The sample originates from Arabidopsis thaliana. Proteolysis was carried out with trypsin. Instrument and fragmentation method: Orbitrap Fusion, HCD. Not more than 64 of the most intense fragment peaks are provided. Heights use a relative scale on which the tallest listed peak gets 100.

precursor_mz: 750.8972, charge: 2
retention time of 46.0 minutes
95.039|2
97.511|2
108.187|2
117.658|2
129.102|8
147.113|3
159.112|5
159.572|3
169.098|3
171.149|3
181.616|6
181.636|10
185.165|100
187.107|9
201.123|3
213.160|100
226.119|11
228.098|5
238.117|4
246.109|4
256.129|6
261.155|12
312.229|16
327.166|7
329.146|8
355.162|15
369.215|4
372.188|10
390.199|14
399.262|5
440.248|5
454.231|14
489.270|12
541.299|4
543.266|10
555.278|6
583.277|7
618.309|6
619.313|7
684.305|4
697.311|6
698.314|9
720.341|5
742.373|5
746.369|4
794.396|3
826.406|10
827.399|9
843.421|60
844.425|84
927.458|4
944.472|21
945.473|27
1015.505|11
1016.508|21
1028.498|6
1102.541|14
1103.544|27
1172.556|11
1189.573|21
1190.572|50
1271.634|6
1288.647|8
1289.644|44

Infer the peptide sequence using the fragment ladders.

The precursor, m/z 750.8972 with charge state 2+, has neutral mass 1499.780 Da.

y series, reading in from the C-terminus, initial value water plus a proton (19.018):
y1 147.113: +128.095 = K
y2 261.155: +114.042 = N
y3 390.199: +129.044 = E
y4 489.270: +99.071 = V
y5 618.309: +129.039 = E
y6 746.369: +128.060 = Q
y7 843.421: +97.052 = P
y8 944.472: +101.051 = T
y9 1015.505: +71.033 = A
y10 1102.541: +87.036 = S
y11 1189.573: +87.032 = S
y12 1288.647: +99.074 = V
Delta mass, final y ion to intact peptide (MH+): 212.14 = a gap (could be L/I + V, in either order)

b series, reading in from the N-terminus, initial value a proton (1.007):
b2 213.160: +212.153 = a gap (could be L/I + V, in either order)
b3 312.229: +99.069 = V
b4 399.262: +87.033 = S

These singly charged ions give only part of the sequence: [212.153 Da]VSSATPQEVENK.

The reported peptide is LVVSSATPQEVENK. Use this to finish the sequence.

- LV: calculated 212.152, observed 212.153
Whole peptide: calculated 1499.783 Da, measured 1499.780.

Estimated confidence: near certain, 99%
What each peak is:
y1-H2O: 129.102
y1: 147.113
VS-CO internal: 159.112
VS-H2O internal: 169.098
a2: 185.165
VS internal: 187.107
b2: 213.160
PQ internal: 226.119
SSA-H2O internal: 228.098
SSA internal: 246.109
y2: 261.155
b3: 312.229
TPQ internal: 327.166
PQE internal: 355.162
y3-H2O: 372.188
y3: 390.199
b4: 399.262
PQEV internal: 454.231
y4: 489.270
y10-NH3++: 543.266
PQEVE internal: 583.277
y5: 618.309
y6: 746.369
y7-NH3: 826.406
y7: 843.421
y8: 944.472
y9: 1015.505
y10: 1102.541
y11-NH3: 1172.556
y11: 1189.573
y12: 1288.647